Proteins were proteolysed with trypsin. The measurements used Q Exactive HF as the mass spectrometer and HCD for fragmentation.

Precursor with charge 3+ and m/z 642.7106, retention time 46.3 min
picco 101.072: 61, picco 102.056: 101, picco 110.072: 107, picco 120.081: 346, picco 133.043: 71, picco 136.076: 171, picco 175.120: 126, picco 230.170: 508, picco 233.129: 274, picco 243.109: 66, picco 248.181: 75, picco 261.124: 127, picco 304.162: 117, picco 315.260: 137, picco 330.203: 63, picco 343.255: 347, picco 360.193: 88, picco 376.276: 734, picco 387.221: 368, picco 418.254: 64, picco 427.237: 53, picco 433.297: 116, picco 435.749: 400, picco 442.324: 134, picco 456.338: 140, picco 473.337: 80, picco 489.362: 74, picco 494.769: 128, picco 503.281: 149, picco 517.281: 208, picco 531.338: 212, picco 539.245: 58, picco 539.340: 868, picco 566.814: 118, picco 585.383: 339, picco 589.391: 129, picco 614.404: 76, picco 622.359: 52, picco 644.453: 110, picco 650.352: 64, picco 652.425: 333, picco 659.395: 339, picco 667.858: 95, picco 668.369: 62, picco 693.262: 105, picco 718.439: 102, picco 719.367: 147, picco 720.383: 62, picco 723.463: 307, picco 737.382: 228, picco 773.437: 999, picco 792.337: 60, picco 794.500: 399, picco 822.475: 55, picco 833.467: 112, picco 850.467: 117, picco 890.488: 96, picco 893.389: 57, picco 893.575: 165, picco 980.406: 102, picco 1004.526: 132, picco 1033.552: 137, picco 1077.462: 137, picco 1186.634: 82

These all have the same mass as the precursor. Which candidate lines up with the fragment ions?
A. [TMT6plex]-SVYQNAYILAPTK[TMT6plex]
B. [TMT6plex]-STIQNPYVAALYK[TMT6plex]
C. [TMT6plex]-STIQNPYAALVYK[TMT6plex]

Option B.

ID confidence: near certain, 99%
Annotated peaks: b5 = 773.437; y2 = 539.340; y1 = 376.276; whole tag = 230.170; y5 = 794.500; b4 = 659.395; y3 = 652.425; y4 = 723.463; PY-CO internal = 233.129; b3 = 531.338; Y immonium = 136.076; y6 = 893.575; b7 = 1033.552; PY internal = 261.124; PYV internal = 360.193; b9-NH3 = 1186.634; QN internal = 243.109; b2 = 418.254; Q immonium = 101.072